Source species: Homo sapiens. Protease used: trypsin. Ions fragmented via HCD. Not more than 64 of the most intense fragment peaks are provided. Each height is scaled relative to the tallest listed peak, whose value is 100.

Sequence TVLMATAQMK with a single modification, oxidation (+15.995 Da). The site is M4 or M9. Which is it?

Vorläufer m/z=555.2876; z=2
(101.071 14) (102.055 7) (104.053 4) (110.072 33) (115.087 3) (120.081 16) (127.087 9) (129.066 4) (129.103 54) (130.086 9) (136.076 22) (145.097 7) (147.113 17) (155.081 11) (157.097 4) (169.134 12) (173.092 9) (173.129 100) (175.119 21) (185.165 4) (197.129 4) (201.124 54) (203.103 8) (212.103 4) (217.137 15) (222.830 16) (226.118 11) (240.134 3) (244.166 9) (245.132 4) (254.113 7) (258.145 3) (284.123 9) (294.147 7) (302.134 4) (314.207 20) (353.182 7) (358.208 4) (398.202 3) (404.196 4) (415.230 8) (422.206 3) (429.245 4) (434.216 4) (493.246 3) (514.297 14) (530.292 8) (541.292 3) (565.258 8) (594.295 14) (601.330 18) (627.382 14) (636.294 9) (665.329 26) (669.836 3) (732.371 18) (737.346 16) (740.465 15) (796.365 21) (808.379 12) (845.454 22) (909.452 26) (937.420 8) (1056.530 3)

With the modification on M9 there is a fit to y2 at 294.147, y5 at 594.295 and y6 at 665.329; with it on M4 there is not. The modification is assigned to M9: TVLMATAQM(+15.99)K.

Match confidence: 99%
Peaks accounted for:
immonium Q 101.07
immonium M 104.05
y1-H2O 129.10
y1-NH3 130.09
y1 147.11
a2 173.13
b2 201.12
y2 294.15
b3 314.21
y3-CH4SO 358.21
y3-H2O 404.20
y3 422.21
y4-CH4SO 429.25
y4 493.25
y5-CH4SO 530.29
y5 594.30
y6-CH4SO 601.33
y6 665.33
y7-CH4SO 732.37
y7 796.37
y8-CH4SO 845.45
y8 909.45